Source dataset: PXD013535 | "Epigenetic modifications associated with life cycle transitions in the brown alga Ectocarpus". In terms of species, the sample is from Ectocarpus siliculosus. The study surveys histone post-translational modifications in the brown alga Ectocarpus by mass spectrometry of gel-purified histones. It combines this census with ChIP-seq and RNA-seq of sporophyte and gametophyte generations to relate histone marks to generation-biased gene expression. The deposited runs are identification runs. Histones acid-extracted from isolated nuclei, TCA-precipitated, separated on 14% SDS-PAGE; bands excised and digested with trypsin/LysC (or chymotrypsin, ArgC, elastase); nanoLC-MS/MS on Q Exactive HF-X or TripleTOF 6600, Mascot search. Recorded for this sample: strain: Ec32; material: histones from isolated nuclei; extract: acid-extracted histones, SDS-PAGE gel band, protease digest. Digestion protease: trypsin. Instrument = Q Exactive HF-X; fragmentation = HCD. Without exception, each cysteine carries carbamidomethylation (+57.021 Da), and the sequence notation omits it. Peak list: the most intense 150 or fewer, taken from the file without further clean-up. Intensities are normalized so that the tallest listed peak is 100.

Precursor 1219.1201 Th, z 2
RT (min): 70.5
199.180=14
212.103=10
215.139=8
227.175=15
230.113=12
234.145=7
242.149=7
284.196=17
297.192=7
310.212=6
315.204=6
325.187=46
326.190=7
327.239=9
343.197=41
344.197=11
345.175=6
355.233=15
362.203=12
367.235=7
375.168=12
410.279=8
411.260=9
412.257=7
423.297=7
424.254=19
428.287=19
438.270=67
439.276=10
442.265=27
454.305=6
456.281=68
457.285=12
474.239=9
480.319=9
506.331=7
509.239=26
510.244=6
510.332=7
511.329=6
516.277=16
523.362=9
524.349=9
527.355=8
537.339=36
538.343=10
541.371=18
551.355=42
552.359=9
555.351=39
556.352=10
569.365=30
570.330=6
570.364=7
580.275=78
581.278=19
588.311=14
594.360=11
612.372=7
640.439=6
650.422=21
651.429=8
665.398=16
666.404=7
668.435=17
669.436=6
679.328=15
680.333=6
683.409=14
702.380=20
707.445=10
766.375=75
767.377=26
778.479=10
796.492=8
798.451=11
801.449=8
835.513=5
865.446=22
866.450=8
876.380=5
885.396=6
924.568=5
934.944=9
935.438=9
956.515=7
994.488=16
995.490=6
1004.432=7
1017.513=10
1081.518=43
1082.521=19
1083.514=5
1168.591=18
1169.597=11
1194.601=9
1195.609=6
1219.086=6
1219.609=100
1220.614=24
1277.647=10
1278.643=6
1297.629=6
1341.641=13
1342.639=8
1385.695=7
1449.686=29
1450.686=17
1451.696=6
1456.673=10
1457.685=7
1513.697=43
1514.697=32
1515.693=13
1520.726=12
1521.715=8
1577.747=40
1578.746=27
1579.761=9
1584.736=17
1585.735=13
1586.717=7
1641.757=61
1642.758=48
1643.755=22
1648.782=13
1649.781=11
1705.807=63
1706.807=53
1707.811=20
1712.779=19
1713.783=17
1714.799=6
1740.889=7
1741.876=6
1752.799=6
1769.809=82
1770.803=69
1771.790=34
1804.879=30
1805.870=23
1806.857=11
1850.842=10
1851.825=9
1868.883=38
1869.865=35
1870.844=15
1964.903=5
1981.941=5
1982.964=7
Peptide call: IIGATIVGAGAGDM[Oxidation]ISEVSVAM[Oxidation]QSK (near certain)
Mods: oxidation on M14 and oxidation on M22
Calculated monoisotopic mass: 2436.2240 Da
Precursor mass error: +0.7 ppm
Matched intensity: 70%
Protein: Mercuric reductase A (Esi_0098_0083, D7G9I3)
Location: 327-351
Species: Ectocarpus siliculosus
Precursor neutral mass: 2436.226 Da
Assignments: 199.18 = a2; 212.10 = int GAT-18; 215.14 = int TI; 227.18 = b2; 230.11 = int GAT; 234.15 = y2; 242.15 = int IGA; 284.20 = b3; 327.24 = a4; 343.20 = int IGAT; 345.18 = y3-17; 355.23 = b4; 362.20 = y3; 428.29 = a5; 438.27 = b5-18; 439.28 = b5-18 M+1; 456.28 = b5; 457.29 = b5 M+1; 509.24 = y4; 510.24 = y4 M+1; 516.28 = y5-64; 541.37 = a6; 551.36 = b6-18; 552.36 = b6-18 M+1; 569.37 = b6; 570.36 = b6 M+1; 580.28 = y5; 581.28 = y5 M+1; 640.44 = a7; 650.42 = b7-18; 651.43 = b7-18 M+1; 668.44 = b7; 669.44 = b7 M+1; 702.38 = y7-64; 707.45 = b8-18; 766.38 = y7; 767.38 = y7 M+1; 778.48 = b9-18; 796.49 = b9; 801.45 = y8-64; 835.51 = b10-18; 865.45 = y8; 866.45 = y8 M+1; 934.94 = y19^2; 935.44 = y19^2 M+1; 994.49 = y9; 995.49 = y9 M+1; 1081.52 = y10; 1082.52 = y10 M+1; 1194.60 = y11; 1195.61 = y11 M+1; 1277.65 = y12-64; 1278.64 = y12-64 M+1; 1341.64 = y12; 1342.64 = y12 M+1; 1449.69 = y14-64; 1450.69 = y14-64 M+1; 1451.70 = y14-64 M+2; 1456.67 = y13; 1457.69 = y13 M+1; 1513.70 = y14; 1514.70 = y14 M+1; 1515.69 = y14 M+2; 1520.73 = y15-64; 1577.75 = y16-64; 1578.75 = y16-64 M+1; 1579.76 = y16-64 M+2; 1584.74 = y15; 1585.74 = y15 M+1; 1641.76 = y16; 1642.76 = y16 M+1; 1643.76 = y16 M+2; 1648.78 = y17-64; 1649.78 = y17-64 M+1; 1705.81 = y18-64; 1706.81 = y18-64 M+1; 1707.81 = y18-64 M+2; 1712.78 = y17; 1713.78 = y17 M+1; 1714.80 = y17 M+2; 1740.89 = b19-18; 1769.81 = y18; 1770.80 = y18 M+1; 1804.88 = y19-64; 1805.87 = y19-64 M+1; 1868.88 = y19; 1981.94 = y20